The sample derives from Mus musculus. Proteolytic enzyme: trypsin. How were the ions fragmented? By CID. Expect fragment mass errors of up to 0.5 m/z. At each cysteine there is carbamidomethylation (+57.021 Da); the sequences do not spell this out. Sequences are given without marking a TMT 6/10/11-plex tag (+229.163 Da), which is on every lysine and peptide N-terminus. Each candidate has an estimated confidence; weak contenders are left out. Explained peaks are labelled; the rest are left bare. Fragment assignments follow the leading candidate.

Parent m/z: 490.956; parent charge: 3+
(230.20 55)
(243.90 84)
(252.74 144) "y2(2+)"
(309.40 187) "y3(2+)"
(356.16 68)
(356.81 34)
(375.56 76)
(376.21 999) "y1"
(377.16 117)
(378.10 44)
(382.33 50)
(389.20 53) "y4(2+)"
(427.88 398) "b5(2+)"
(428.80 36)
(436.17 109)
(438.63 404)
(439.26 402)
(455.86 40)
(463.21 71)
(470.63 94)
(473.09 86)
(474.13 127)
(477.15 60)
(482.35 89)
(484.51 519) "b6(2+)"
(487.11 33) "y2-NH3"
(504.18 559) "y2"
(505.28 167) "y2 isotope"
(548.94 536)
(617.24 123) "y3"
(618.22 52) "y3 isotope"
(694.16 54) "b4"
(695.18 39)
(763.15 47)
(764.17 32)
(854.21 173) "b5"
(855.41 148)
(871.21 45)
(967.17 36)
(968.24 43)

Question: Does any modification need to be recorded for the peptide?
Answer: No modification to report.

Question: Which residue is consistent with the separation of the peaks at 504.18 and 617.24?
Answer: It works out to 113.06, which fits leucine or isoleucine (L/I) (residue mass 113.08).

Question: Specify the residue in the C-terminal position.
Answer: Lysine [K].

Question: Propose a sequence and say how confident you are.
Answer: FIGFCIQK
Chance of being right: 0.99

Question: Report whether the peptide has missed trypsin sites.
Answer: It has none.

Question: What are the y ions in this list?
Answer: y1, y2, y3 and y4.